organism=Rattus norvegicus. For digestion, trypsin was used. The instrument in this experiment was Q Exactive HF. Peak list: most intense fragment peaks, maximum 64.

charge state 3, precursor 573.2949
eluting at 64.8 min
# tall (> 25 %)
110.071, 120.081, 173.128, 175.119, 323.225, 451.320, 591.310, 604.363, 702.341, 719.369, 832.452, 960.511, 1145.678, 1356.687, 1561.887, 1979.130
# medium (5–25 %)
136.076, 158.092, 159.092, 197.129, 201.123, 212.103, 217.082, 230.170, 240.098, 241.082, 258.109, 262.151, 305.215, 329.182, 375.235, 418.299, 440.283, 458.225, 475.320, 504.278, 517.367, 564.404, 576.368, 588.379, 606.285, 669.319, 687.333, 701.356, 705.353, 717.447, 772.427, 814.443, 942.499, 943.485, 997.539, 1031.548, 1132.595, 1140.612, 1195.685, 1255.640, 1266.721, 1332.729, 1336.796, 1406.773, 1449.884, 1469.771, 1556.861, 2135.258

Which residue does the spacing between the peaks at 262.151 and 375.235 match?
gap=113.084; residue=leucine or isoleucine (L/I); residue mass=113.084

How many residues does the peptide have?
Peptide length = 15 residues.

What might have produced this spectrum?
SLQEQTAQLQSELSR [confident, 99%]

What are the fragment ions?
158.092  y_1-NH3
173.128  a_2
175.119  y_1
201.123  b_2
217.082  int SE
240.098  int QE-H2O
258.109  int QE
262.151  y_2
329.182  b_3
375.235  y_3
458.225  b_4
504.278  y_4
591.310  y_5
669.319  b_6-H2O
687.333  b_6
701.356  y_6-H2O
702.341  y_6-NH3
719.369  y_6
814.443  y_7-H2O
832.452  y_7
942.499  y_8-H2O
943.485  y_8-NH3
960.511  y_8
1031.548  y_9
1132.595  y_10

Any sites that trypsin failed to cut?
Zero missed sites.

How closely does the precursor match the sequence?
Computed m/z 573.2954, giving -0.8 ppm error.

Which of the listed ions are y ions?
y1, y2, y3, y4, y5, y6, y7, y8, y9 and y10.

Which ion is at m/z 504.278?
m/z 504.278 = y_4; the last 4 residues (ELSR), charge 1+.